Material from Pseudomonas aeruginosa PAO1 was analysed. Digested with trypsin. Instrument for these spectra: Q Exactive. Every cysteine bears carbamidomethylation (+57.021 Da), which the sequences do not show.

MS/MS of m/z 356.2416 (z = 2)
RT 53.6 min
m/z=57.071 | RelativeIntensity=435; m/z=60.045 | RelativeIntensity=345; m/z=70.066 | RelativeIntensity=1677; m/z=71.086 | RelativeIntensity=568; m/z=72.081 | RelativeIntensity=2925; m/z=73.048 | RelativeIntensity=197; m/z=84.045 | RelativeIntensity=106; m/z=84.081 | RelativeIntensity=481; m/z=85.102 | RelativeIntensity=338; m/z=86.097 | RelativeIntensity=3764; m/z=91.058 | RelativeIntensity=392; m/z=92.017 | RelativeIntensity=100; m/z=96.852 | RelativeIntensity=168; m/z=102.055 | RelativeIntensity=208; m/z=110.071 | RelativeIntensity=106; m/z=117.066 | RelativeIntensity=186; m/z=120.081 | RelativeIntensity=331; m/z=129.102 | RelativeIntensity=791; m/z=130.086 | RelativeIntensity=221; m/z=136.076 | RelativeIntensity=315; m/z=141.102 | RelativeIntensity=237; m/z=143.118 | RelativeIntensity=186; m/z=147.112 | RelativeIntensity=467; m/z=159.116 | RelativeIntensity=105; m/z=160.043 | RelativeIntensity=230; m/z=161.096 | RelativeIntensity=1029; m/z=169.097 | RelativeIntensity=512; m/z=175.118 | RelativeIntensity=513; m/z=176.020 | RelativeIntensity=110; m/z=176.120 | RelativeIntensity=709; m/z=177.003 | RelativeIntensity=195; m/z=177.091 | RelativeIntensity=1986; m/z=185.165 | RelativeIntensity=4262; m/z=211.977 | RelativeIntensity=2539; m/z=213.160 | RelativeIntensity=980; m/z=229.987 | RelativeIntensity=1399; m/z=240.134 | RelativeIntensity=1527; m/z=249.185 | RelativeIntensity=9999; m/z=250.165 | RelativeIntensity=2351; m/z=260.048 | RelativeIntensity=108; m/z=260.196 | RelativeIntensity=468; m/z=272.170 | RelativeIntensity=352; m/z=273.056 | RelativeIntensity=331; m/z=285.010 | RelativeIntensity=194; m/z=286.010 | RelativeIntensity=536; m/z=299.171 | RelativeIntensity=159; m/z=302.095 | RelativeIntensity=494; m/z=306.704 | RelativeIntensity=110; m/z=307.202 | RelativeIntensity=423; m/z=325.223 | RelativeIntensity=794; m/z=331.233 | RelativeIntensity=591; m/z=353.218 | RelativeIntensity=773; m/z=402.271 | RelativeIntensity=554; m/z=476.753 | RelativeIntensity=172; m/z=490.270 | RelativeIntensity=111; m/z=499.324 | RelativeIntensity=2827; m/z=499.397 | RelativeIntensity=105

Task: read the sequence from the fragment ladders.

The precursor, m/z 356.2416 with charge state 2+, has neutral mass 710.469 Da.

With water plus a proton (19.018) as the starting point, the y ladder from the C-terminus reads:
y1 147.112: +128.094 = K
y2 260.196: +113.084 = L/I
y3 331.233: +71.037 = A
y4 402.271: +71.038 = A
y5 499.324: +97.053 = P
MH+ exceeds the last y ion by 212.15, corresponding to possibly L/I + V (order not shown)

Result: {212.15}PAALK, incomplete where a mass is shown. Any L could be I.

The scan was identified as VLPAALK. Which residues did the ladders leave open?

212.15 = VL (calculated 212.152)
The peptide's calculated mass is 710.469 Da.

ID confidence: near certain, 98%
Fragment assignments:
m/z 185.165: a2
m/z 86.097: imm L/I
m/z 72.081: imm V
m/z 499.324: y5
m/z 250.165: y5²⁺
m/z 70.066: imm P
m/z 240.134: int. PAA
m/z 213.160: b2
m/z 129.102: y1-H2O
m/z 353.218: int. LPAA
m/z 331.233: y3
m/z 402.271: y4
m/z 169.097: int. PA
m/z 84.081: imm K-NH3
m/z 260.196: y2
m/z 147.112: y1
m/z 141.102: int. PA-CO
m/z 130.086: y1-NH3
m/z 306.704: y6²⁺